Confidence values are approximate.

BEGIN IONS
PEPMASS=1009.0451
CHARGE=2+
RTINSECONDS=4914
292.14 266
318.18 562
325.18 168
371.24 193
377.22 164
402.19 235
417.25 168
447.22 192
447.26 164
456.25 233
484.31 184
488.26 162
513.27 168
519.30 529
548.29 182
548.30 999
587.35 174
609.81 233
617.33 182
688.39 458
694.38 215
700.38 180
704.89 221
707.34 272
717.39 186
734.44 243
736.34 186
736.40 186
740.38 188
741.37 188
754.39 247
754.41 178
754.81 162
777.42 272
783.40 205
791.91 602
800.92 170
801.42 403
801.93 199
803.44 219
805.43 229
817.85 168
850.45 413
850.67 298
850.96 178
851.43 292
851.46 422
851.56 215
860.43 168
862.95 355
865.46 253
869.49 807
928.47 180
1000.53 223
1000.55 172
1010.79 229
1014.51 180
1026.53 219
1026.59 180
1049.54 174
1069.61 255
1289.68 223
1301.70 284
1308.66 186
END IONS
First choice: FGIVEGLMTTVHAITATQK - very high, 99%
Monoisotopic mass: 2016.0714 Da
Intensity explained: 32%
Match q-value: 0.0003
Specificity: one end was not made by the enzyme
Residues the ladder does not order: F1-I3, G6-L7, M8-T9, H12-I14, A16-K19
Interpreted peaks: 548.30 y5 | 869.49 y8 | 791.91 y15-H2O²⁺ | 318.18 b3 | 850.45 y16²⁺ | 862.95 b17-H2O²⁺ | 1301.70 y12 | 1069.61 y10 | 1000.53 precursor-NH3²⁺ | 736.40 y14²⁺ | 1049.54 b10 | 800.92 y15²⁺ | 417.25 b4 | 447.26 y4

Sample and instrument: The sample was obtained from Homo sapiens. The sample: material: esophagogastric junction tissue. The digesting enzyme was trypsin. Spectra were acquired on autoflex.